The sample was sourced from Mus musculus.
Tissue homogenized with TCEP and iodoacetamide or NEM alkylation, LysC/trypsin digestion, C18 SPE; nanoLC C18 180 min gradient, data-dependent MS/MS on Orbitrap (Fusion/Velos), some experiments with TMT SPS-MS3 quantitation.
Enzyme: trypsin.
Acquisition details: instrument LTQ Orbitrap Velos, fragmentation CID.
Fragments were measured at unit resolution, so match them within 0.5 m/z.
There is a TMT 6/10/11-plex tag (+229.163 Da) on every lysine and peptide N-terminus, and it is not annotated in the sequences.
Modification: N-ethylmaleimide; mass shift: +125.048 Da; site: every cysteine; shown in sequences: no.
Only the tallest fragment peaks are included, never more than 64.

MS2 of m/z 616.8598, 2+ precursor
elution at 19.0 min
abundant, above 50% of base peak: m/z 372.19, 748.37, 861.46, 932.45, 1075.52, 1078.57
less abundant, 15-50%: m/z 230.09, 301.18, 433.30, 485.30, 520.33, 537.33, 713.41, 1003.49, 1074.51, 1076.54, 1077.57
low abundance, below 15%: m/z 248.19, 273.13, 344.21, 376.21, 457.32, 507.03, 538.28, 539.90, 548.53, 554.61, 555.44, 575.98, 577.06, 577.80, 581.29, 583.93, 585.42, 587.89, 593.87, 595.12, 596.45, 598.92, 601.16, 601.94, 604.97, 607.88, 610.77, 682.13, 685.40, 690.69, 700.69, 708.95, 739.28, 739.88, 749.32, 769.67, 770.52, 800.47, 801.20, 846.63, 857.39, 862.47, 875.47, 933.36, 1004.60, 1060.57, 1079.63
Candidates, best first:
* AAICSGK | 0.99
Formula: C48[13C]8H95N11[15N]2O15S
Monoisotopic mass: 1231.7000 Da
Mass error: +4.1 ppm
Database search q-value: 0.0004
Neutral mass: 1231.705 Da
Order taken from the database: none
Assigned peaks: [(748.37, "y4"), (932.45, "y6"), (861.46, "y5"), (372.19, "b2"), (485.30, "b3"), (301.18, "b1"), (520.33, "y3"), (713.41, "b4"), (433.30, "y2"), (273.13, "a1"), (607.88, "p-H2O++"), (800.47, "b5"), (344.21, "a2"), (457.32, "a3"), (376.21, "y1"), (749.32, "y4 isotope"), (857.39, "b6"), (933.36, "y6 isotope"), (685.40, "a4"), (862.47, "y5 isotope")]